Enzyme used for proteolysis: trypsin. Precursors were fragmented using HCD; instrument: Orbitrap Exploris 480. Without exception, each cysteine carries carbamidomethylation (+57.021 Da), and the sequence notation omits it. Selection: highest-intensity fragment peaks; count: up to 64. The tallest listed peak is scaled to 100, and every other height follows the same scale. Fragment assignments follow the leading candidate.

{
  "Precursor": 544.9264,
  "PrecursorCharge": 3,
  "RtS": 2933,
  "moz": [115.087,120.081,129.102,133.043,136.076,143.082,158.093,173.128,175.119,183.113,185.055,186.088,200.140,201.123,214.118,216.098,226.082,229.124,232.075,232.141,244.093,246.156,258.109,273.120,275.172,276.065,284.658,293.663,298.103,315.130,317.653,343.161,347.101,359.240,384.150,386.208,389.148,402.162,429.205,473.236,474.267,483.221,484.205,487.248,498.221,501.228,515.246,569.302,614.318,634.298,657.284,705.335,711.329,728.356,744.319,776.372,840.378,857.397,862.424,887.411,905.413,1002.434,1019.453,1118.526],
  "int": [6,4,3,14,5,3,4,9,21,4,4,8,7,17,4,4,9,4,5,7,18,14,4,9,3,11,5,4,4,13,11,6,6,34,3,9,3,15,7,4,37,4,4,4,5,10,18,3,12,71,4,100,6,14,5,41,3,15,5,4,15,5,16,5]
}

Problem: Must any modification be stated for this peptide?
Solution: Nope.

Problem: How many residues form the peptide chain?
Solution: Peptide length = 15 residues.

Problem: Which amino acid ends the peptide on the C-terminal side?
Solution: Arginine, i.e. R.

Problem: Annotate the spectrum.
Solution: 175.12: y1 | 246.16: y2 | 359.24: y3 | 474.27: y4 | 634.30: y5 | 317.65: y5^2+ | 705.34: y6 | 776.37: y7 | 905.41: y8 | 1019.45: y9 | 1118.53: y10 | 201.12: b2 | 515.25: b5 | 614.32: b6 | 728.36: b7 | 857.40: b8 | 158.09: y1-17 | 229.12: y4-17^2+ | 887.41: y8-18 | 1002.43: y9-17 | 501.23: y9-18^2+ | 183.11: b2-18 | 498.22: b5-17 | 711.33: b7-17 | 840.38: b8-17 | 173.13: a2 | 487.25: a5 | 115.09: int. AA-28 | 143.08: int. AA | 186.09: int. GQ | 214.12: int. VN | 216.10: int. NE-28 | 226.08: int. NE-18 | 232.08: int. AC | 244.09: int. NE | 258.11: int. QE | 273.12: int. SGQ | 276.07: int. CD | 315.13: int. GQE | 343.16: int. EVN | 347.10: int. ACD | 389.15: int. CDI | 402.16: int. SGQE | 133.04: immonium C(cam)

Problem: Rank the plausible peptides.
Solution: ISGQEVNEAACDIAR [99%]

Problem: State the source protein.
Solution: Betaine--homocysteine S-methyltransferase 1 (BHMT, Q93088), residues 94 to 108.